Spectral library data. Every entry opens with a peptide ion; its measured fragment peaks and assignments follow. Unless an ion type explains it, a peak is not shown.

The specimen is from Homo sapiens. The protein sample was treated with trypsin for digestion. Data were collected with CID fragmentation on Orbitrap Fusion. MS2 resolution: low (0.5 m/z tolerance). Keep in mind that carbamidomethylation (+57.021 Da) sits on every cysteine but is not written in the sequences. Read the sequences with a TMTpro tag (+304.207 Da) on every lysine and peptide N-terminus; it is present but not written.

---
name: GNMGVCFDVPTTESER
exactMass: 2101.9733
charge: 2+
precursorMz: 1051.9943
x: [476.4, 664.4, 763.4, 802.4, 819.4, 820.4, 918.5, 919.5, 923.5, 1033.4, 1043.4, 1168.7, 1185.6, 1186.6, 1284.7, 1285.6, 1340.6, 1341.7, 1496.7]
ab: [881, 751, 2095, 814, 5762, 3311, 8184, 5454, 1630, 1727, 4133, 712, 10000, 5171, 6104, 3110, 2206, 2241, 873]
ion: ["b2", "b4", "b5", "y7-17", "y7", "y7 13C", "y8", "y8 13C", "b6", "y9", "precursor-18(2+)", "b8-17", "b8", "b8 13C", "b9", "b9 13C", "y11", "y11 13C", "y13"]
Probability: 99%

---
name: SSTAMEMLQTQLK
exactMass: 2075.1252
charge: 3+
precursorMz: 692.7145
x: [397.4, 451.3, 452.3, 456.2, 517.9, 521.9, 564.4, 565.4, 578.2, 675.5, 676.5, 684.0, 748.0, 757.0, 793.5, 794.7, 804.6, 813.3, 903.6, 911.5, 912.4, 921.6, 922.6, 1042.5, 1043.5, 1155.6, 1156.6, 1283.8, 1284.8]
ab: [275, 10000, 1899, 1162, 358, 2579, 6466, 1593, 3831, 1734, 256, 2516, 3346, 2632, 1412, 282, 1654, 9995, 318, 1195, 593, 364, 157, 1292, 574, 1886, 855, 370, 223]
ion: ["y4(2+)", "y1", "y1 13C", "b6(2+)", "y6(2+)", "b7(2+)", "y2", "y2 13C", "b8(2+)", "y3-17", "y3-17 13C", "b10-18(2+)", "b11-18(2+)", "b11(2+)", "y4", "y4 13C", "b12-18(2+)", "b12(2+)", "y5-18", "b6", "b6 13C", "y5", "y5 13C", "b7", "b7 13C", "b8", "b8 13C", "b9", "b9 13C"]
Probability: 99%